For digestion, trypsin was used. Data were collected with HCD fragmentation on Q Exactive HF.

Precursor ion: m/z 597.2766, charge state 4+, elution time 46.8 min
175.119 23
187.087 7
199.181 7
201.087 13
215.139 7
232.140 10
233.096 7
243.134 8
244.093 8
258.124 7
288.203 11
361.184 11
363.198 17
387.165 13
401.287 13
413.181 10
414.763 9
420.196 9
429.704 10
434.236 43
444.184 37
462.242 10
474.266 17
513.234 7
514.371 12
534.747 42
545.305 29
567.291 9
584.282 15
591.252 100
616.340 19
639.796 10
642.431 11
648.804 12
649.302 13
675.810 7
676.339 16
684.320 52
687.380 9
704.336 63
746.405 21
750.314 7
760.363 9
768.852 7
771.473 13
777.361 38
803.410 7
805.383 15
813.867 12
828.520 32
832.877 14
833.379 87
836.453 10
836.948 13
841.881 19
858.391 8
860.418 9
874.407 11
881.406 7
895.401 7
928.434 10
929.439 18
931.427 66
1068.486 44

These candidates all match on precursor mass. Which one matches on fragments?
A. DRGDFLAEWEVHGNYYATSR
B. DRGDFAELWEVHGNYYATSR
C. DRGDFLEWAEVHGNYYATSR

DRGDFLEWAEVHGNYYATSR (C). The b and y ion matches total 16 for A, 14 for B and 19 for C.

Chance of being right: 99%
Identified fragments:
175.119 → y1
363.198 → y3
434.236 → y4
760.363 → y6
874.407 → y7
931.427 → y8
1068.486 → y9
534.747 → y9 2+
584.282 → y10 2+
648.804 → y11 2+
684.320 → y12 2+
777.361 → y13 2+
841.881 → y14 2+
444.184 → b4
591.252 → b5
704.336 → b6
833.379 → b7
813.867 → b14 2+
895.401 → b15 2+
639.796 → y11-H2O 2+
675.810 → y12-NH3 2+
768.852 → y13-NH3 2+
832.877 → y14-H2O 2+
676.339 → a6
805.383 → a7
201.087 → AE internal
215.139 → LE-CO internal
243.134 → LE internal
258.124 → WA internal
387.165 → EWA internal
649.302 → y11 2+ isotope